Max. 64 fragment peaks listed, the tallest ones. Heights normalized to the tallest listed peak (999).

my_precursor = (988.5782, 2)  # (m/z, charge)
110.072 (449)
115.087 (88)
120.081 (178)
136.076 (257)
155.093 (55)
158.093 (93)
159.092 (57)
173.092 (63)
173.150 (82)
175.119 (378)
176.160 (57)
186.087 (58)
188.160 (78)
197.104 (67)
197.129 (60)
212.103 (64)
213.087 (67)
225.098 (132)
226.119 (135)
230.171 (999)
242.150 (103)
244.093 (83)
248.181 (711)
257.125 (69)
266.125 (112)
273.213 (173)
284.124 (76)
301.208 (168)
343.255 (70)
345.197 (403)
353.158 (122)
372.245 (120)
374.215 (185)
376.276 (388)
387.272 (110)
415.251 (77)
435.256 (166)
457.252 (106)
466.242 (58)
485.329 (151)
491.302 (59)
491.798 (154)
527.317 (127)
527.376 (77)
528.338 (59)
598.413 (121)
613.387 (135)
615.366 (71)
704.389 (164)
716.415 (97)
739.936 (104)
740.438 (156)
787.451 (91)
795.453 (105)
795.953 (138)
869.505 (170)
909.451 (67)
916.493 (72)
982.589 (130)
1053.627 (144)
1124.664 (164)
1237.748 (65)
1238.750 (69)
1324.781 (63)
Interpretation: [TMT6plex]-AALQQQLAAISHQLIAA (confident, 99%)
Modified residues: a TMT 6/10/11-plex tag on the N-terminus; Calculated monoisotopic mass: 1975.1417 Da; Share of listed intensity explained: 36%; Cleavages seen: 11 of 16; Order taken from the database: H12-Q13, L14-A17
Peak labels:
230.171  whole tag
110.072  immonium H
273.213  a1
869.505  b6
301.208  b1
1124.664  b9
485.329  b3
1053.627  b8
795.953  b13^2+ isotope
613.387  b4
982.589  b7
353.158  int. SHQ
372.245  b2
795.453  b13^2+
1238.750  b10 isotope
1237.748  b10
1324.781  b11
466.242  int. ISHQ

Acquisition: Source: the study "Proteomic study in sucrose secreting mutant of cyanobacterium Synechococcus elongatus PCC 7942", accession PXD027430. Taxonomy: Synechococcus elongatus PCC 7942 = FACHB-805. Sample conditions: strain: PCC 7942. Enzymatic digestion was performed using trypsin. Measurements were performed with Q Exactive HF as the instrument.